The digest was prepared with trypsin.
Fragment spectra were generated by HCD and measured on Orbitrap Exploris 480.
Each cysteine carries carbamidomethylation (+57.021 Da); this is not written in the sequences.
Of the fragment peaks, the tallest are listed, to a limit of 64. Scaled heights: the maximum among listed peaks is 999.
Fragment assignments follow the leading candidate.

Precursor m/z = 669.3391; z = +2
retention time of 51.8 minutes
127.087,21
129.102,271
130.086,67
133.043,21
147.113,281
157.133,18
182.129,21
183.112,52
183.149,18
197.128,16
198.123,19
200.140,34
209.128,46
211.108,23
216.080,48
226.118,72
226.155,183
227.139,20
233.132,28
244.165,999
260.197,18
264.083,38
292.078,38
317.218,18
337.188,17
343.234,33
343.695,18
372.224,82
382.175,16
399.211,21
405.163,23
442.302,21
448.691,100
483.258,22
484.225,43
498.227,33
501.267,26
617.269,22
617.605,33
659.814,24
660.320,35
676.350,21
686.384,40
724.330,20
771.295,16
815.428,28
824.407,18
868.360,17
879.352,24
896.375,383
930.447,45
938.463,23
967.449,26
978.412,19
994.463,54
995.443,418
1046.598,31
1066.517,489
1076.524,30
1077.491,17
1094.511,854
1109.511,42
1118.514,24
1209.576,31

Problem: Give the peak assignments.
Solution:
- 129.102: y1-H2O
- 130.086: y1-NH3
- 133.043: a1
- 147.113: y1
- 197.128: internal-VP
- 226.155: y2-H2O
- 227.139: y2-NH3
- 244.165: y2
- 264.083: a2
- 292.078: b2
- 343.234: y3
- 382.175: b6-H2O^2
- 405.163: b3
- 442.302: y4
- 448.691: b7^2
- 498.227: b8^2
- 724.330: b5
- 879.352: b7-NH3
- 896.375: b7
- 967.449: a8
- 978.412: b8-NH3
- 995.443: b8
- 1046.598: y9
- 1066.517: a9
- 1077.491: b9-NH3
- 1094.511: b9

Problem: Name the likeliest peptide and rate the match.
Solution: CMLYRGDVVPK
Est. probability: 0.98